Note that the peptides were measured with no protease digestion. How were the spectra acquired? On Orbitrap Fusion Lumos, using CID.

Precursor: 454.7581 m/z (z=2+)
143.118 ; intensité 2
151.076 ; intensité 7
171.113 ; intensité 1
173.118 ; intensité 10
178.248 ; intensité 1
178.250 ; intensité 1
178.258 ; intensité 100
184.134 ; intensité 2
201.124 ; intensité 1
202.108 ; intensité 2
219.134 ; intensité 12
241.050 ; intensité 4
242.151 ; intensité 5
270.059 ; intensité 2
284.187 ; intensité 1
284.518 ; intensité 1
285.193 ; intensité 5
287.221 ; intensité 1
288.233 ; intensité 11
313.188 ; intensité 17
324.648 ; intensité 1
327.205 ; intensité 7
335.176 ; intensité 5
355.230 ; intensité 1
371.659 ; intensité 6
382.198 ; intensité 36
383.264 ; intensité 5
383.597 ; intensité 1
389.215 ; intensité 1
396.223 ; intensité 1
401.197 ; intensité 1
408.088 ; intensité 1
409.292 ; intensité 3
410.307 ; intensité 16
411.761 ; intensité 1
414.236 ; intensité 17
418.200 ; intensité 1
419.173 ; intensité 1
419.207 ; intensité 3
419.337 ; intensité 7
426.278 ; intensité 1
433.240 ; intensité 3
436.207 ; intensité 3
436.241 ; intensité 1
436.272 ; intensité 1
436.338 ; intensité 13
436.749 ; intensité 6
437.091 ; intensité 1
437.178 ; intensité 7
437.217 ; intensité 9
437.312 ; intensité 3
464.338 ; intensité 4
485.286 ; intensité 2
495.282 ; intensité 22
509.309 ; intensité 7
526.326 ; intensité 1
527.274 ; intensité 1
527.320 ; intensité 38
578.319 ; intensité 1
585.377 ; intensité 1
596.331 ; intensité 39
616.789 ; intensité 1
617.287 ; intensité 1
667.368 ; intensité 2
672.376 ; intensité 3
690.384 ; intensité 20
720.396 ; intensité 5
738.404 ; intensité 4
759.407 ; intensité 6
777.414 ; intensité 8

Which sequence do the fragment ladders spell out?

Taking the precursor at m/z 454.7581 with its charge of 2+, we get a neutral mass of 907.502 Da.

y ions: C-terminus first, starting mass water plus a proton (19.018):
y2 219.134: +200.116 = a mass that would fit L/I + S, or T + V
y3 382.198: +163.064 = Y
y4 495.282: +113.084 = L/I
y5 596.331: +101.049 = T
y6 667.368: +71.037 = A
y7 738.404: +71.036 = A
Subtracting the last y ion from MH+: 170.10 = a mass that would fit A + V, or G + L/I

From a start of one proton (1.007), the b ions read from the N-terminal end:
b2 171.113: +170.106 = a mass that would fit A + V, or G + L/I
b3 242.151: +71.038 = A
b4 313.188: +71.037 = A
b5 414.236: +101.048 = T
b6 527.320: +113.084 = L/I
b7 690.384: +163.064 = Y
b8 777.414: +87.030 = S
What is left from the last b ion to MH+ less water: 113.08 = L/I

What the steps support is [gap 170.106]AATLYSL; they leave the rest open. Mass does not tell L from I, so L stands for either.

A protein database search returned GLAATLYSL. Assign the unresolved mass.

GL weighs 170.106, for the gap of 170.106.
Peptide mass: 907.501 Da (calculated).

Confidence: almost certain, 99%
Peak labels: 219.13 is y2+; 382.20 is y3+; 495.28 is y4+; 596.33 is y5+; 667.37 is y6+; 738.40 is y7+; 171.11 is b2+; 242.15 is b3+; 313.19 is b4+; 414.24 is b5+; 527.32 is b6+; 690.38 is b7+; 777.41 is b8+; 201.12 is y2-H2O+; 578.32 is y5-H2O+; 720.40 is y7-H2O+; 396.22 is b5-H2O+; 509.31 is b6-H2O+; 672.38 is b7-H2O+; 759.41 is b8-H2O+; 143.12 is a2+; 285.19 is a4+